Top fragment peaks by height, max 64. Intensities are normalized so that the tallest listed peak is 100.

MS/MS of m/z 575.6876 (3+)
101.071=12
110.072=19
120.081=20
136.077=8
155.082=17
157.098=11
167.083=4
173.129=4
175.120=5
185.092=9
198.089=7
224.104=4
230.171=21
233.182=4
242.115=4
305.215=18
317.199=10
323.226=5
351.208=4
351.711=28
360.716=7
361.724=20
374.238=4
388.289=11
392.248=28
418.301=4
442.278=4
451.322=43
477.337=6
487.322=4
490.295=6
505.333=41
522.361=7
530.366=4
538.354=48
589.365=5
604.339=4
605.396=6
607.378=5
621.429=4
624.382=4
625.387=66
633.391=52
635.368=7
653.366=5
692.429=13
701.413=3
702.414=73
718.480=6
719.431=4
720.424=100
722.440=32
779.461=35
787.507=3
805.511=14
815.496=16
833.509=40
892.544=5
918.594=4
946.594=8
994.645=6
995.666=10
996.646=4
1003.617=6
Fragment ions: 101.071 -> imm(Q), 155.082 -> internal GP, 157.098 -> internal PS-CO, 167.083 -> internal PS-H2O, 185.092 -> internal PS, 224.104 -> internal GPS-H2O, 242.115 -> internal GPS, 305.215 -> whole tag, 361.724 -> y4(2+), 392.248 -> b1, 451.322 -> y1, 477.337 -> a2, 487.322 -> b2-H2O, 505.333 -> b2, 538.354 -> y2, 605.396 -> a3, 607.378 -> y3-H2O, 625.387 -> y3, 633.391 -> b3, 692.429 -> a4, 702.414 -> b4-H2O, 720.424 -> b4, 722.440 -> y4, 779.461 -> y5, 805.511 -> a5, 815.496 -> b5-H2O, 833.509 -> b5, 892.544 -> y6, 918.594 -> a6, 946.594 -> b6, 1003.617 -> b7
First choice: [+304.2071]-SLQSLLGPSSK[+304.2071], 0.99
Molecular formula: C64[13C]14H135N15[15N]4O23; Calculated monoisotopic mass: 1724.0329 Da; Matched intensity: 75%; Bond coverage: 10 of 10; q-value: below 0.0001; Protein match: Coronin-7 (Coro7, Q9D2V7); Organism: Mus musculus; Neutral mass: 1724.041 Da; Order not fixed by the main ion series: none

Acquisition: Taxonomy: Mus musculus. Sample details: material: medial prefrontal cortex. Digest: trypsin. The instrument used was Orbitrap Fusion Lumos.